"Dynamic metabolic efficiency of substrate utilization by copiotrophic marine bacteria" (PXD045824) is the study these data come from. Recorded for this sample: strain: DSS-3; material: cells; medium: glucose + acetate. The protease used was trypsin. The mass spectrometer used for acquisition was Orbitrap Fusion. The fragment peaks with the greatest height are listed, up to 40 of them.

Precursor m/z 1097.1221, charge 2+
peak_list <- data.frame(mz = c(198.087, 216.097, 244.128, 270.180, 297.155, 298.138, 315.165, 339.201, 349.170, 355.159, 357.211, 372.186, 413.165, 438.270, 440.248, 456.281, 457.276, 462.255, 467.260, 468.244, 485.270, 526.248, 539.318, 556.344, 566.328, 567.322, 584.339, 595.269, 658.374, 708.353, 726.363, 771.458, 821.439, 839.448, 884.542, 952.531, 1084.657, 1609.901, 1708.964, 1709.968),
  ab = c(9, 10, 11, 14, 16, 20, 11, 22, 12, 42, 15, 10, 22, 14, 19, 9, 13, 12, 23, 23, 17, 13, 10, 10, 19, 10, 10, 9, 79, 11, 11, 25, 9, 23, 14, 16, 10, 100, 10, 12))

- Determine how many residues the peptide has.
  21 residues.

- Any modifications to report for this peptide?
  No, none to report.

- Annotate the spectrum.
  349.170 (y3 +SDK) | 462.255 (y4 +L) | 658.374 (y6 +PV) | 771.458 (y7 +L) | 884.542 (y8 +L) | 1084.657 (y10 +SL) | 1609.901 (y15) | 1708.964 (y16 +V) | 216.097 (b2 +QS) | 315.165 (b3 +V) | 372.186 (b4 +G) | 485.270 (b5 +L) | 584.339 (b6 +V) | 244.128 (y2-H2O) | 198.087 (b2-H2O) | 297.155 (b3-H2O) | 298.138 (b3-NH3) | 355.159 (b4-NH3) | 467.260 (b5-H2O) | 468.244 (b5-NH3) | 566.328 (b6-H2O) | 457.276 (a5) | 556.344 (a6) | 270.180 (internal-VGL) | 357.211 (internal-SVGL) | 413.165 (internal-PAED) | 526.248 (internal-PAEDL) | 1709.968 (y16 13C)

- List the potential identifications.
  - QSVGLVPAEDLSLLLPVLSDK | 99%

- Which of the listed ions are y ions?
  y3, y4, y6, y7, y8, y10, y15 and y16.

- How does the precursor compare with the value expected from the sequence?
  Calc. m/z 1097.1225, error -0.3 ppm.

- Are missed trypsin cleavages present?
  Zero missed sites.